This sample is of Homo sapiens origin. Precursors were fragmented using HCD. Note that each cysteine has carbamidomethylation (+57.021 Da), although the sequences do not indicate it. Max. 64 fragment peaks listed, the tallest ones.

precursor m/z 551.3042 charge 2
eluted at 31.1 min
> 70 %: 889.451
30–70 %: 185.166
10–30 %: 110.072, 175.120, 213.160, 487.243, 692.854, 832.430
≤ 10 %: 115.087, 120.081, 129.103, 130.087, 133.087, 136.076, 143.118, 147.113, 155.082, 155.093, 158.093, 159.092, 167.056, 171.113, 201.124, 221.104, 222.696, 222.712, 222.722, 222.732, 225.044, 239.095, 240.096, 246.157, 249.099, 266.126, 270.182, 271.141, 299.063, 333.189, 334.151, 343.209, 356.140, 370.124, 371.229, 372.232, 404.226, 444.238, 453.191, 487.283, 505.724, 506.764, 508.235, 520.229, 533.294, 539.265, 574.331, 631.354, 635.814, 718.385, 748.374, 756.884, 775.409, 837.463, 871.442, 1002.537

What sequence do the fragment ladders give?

Converting the precursor at m/z 551.3042 (2+) to neutral mass gives 1100.594 Da.

With water plus a proton (19.018) as the starting point, the y ladder from the C-terminus reads:
y1 175.120: +156.102 = R
y2 246.157: +71.037 = A
y3 333.189: +87.032 = S
y4 404.226: +71.037 = A
y6 574.331: +170.105 = a gap that may be A + V, or G + L/I (this step gives no order)
y7 631.354: +57.023 = G
y8 718.385: +87.031 = S
y9 775.409: +57.024 = G
y10 832.430: +57.021 = G
y11 889.451: +57.021 = G
y12 1002.537: +113.086 = L/I
Spacing between the final y ion and MH+: 99.06 = V

The b series goes from the N-terminus, and its starting value is a proton (1.007):
b2 213.160: +212.153 = a gap that may be L/I + V (this step gives no order)
b3 270.182: +57.022 = G

Partial sequence: VLGGGSG[gap 170.105]ASAR. L is written for L/I.

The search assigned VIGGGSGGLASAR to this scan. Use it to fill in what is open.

GL weighs 170.106, for the gap of 170.105.
Peptide mass: 1100.594 Da (calculated).

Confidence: firm, 99%
Marked peaks:
* 889.451 = y11
* 185.166 = a2
* 175.120 = y1
* 213.160 = b2
* 832.430 = y10
* 631.354 = y7
* 775.409 = y9
* 404.226 = y4
* 718.385 = y8
* 1002.537 = y12
* 574.331 = y6
* 171.113 = internal IG
* 871.442 = y11-H2O
* 333.189 = y3
* 143.118 = internal IG-CO
* 270.182 = b3
* 158.093 = y1-NH3
* 246.157 = y2